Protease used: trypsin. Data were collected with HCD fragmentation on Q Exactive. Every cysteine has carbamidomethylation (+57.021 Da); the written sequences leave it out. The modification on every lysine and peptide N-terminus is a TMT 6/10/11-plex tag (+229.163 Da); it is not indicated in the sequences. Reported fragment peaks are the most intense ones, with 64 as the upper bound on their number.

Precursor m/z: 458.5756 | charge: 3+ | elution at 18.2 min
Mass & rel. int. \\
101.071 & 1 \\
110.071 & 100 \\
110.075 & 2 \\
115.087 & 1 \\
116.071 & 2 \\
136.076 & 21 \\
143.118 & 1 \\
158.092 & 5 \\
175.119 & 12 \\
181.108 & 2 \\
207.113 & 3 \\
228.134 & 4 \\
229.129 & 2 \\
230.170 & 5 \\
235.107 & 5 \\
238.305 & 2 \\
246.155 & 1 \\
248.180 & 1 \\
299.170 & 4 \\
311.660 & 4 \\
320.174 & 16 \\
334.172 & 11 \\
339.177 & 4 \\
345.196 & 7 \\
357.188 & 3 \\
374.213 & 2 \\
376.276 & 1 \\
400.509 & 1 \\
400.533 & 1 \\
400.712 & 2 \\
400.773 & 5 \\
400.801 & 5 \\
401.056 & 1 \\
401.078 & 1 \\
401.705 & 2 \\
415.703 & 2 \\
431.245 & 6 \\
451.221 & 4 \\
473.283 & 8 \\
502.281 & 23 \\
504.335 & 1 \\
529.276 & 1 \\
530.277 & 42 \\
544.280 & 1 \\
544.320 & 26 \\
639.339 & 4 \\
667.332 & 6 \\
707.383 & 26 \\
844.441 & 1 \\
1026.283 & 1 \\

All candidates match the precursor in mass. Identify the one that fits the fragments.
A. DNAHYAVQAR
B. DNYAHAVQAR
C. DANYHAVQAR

Candidate A.

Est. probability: 0.99
Explained peaks: 101.071 imm(Q) | 110.071 imm(H) | 136.076 imm(Y) | 158.092 y1-NH3 | 175.119 y1 | 207.113 int YA-CO | 228.134 int VQ | 229.129 y2-NH3 | 230.170 cleaved tag | 235.107 int YA | 246.155 y2 | 299.170 int AVQ | 334.172 b4^2 | 345.196 b1 | 357.188 y3-NH3 | 374.213 y3 | 415.703 b5^2 | 431.245 a2 | 451.221 b6^2 | 473.283 y4 | 502.281 a3 | 530.277 b3 | 544.320 y5 | 639.339 a4 | 667.332 b4 | 707.383 y6 | 844.441 y7